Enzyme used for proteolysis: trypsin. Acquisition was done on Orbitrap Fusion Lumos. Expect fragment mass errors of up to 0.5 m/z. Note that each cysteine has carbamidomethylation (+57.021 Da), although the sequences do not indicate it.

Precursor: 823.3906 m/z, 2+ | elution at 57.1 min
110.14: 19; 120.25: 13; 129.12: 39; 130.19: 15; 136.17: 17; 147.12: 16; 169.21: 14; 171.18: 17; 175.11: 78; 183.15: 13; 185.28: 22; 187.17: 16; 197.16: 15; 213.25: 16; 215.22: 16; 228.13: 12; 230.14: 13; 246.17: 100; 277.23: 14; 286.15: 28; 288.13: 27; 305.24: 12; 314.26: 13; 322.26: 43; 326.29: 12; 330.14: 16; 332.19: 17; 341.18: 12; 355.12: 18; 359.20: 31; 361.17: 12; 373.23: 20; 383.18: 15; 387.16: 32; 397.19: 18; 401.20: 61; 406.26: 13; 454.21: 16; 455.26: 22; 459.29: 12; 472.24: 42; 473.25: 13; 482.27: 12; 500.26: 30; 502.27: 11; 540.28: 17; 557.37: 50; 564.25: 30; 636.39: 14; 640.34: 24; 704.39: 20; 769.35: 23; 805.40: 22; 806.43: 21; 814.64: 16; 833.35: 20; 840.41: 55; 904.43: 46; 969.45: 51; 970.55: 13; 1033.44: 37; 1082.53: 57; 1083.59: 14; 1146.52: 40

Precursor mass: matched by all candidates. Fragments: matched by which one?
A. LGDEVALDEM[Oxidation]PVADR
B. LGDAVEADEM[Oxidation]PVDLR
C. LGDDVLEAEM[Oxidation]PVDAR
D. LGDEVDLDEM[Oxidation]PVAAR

Select C (LGDDVLEAEM[Oxidation]PVDAR). The number of matched b and y ions is 7 for A, 5 for B, 13 for C and 5 for D.

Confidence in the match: 99%
What each peak is: b(2) (171.18), y(1) (175.11), y(2)-H2O (228.13), y(2) (246.17), b(3) (286.15), y(3) (361.17), a(4) (373.23), b(4)-H2O (383.18), b(4) (401.20), a(5) (472.24), b(5)-H2O (482.27), b(5) (500.26), y(5)-NH3 (540.28), y(5) (557.37), y(6) (704.39), parent-H2O++ (814.64), y(7) (833.35), y(8) (904.43), y(9) (1033.44), y(10) (1146.52)